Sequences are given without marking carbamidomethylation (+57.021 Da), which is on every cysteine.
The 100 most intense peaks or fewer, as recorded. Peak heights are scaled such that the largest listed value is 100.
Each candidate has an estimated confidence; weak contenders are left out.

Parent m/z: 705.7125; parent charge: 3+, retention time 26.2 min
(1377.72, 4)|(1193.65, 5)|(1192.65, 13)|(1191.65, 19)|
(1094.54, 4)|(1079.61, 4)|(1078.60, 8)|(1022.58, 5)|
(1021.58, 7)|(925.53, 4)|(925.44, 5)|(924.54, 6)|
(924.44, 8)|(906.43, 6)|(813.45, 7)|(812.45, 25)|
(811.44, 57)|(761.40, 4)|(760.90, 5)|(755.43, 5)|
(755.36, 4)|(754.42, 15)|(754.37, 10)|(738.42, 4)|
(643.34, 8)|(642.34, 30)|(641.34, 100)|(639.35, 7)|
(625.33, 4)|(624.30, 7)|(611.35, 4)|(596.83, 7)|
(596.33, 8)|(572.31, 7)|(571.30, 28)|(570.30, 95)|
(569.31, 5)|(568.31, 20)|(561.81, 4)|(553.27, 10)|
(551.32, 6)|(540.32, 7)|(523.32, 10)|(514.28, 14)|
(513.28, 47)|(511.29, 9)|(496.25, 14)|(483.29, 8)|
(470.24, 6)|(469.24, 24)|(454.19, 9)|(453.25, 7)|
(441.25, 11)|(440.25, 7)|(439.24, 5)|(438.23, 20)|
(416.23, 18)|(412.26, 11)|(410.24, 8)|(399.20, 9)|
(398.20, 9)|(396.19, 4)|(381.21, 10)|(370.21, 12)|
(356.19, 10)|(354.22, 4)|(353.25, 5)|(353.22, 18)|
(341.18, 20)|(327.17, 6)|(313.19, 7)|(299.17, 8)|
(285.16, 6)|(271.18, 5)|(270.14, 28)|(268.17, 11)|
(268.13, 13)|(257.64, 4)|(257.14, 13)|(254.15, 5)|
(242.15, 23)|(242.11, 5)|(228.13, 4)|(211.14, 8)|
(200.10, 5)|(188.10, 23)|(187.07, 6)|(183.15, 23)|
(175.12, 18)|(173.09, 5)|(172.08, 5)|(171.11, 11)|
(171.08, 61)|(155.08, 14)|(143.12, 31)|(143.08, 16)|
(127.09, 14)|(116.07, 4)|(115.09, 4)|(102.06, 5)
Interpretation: GIPGVSGSVGEPGPIGISGPPGAR
ID confidence: secure, 99%
Modifications: none | Chemical formula: C92H151N27O30 | Monoisotopic mass: 2114.1120 Da | Intensity explained: 25% | Bond coverage: 8 of 23 | Measured neutral mass: 2114.116 Da | Residues whose order the peaks leave open: G1-I2, G4-S6, S8-P12, P14-I17, S18-A23
Assignments:
175.12 y1 +R
641.34 y7
1021.58 y11
1078.60 y12 +G
171.11 b2 +GI
268.17 b3 +P
511.29 b6 +GVS
568.31 b7 +G
1094.54 b13
143.12 a2
483.29 a6
540.32 a7
242.11 int(SGP)
254.15 int(PGV)
341.18 int(PGVS)
398.20 int(PGVSG)
102.06 imm E
569.31 b7 M+1
642.34 y7 M+1
643.34 y7 M+2
1022.58 y11 M+1
1079.61 y12 M+1

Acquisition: Digestion protease: trypsin. The data come from Q Exactive.